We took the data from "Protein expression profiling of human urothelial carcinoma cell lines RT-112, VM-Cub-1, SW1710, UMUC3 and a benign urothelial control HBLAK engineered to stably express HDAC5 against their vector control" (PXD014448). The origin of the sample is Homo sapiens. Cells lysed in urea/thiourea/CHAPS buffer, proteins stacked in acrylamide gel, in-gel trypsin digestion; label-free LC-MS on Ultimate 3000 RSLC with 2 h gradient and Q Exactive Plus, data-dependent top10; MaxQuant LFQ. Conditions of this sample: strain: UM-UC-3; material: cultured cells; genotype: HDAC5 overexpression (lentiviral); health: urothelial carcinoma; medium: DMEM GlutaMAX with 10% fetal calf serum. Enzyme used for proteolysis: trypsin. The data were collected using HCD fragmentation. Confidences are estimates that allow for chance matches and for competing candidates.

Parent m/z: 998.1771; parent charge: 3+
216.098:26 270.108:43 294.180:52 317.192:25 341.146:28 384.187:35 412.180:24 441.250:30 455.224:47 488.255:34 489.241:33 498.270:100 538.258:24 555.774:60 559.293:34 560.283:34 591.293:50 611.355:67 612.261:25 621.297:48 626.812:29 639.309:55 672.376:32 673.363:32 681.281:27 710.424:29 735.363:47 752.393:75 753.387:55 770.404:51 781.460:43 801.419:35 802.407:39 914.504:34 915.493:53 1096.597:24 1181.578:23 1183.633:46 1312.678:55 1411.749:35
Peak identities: 216.098 [b2]; 270.108 [int. PDG]; 294.180 [y2]; 341.146 [int. PDGA]; 384.187 [b4]; 412.180 [int. PDGAA]; 441.250 [y3]; 455.224 [b5]; 498.270 [y4]; 538.258 [b6-H2O]; 611.355 [y5]; 639.309 [b7-H2O]; 710.424 [y6]; 752.393 [b8-H2O]; 770.404 [b8]; 781.460 [y7]; 1096.597 [y10]; 1181.578 [b13]; 1183.633 [y11]; 1312.678 [y12]; 1411.749 [y13]
Best hit: (+57.02)-TGPAATTLPDGAAAESLVESSEVAVIGFFK
Estimated confidence: about even, 60%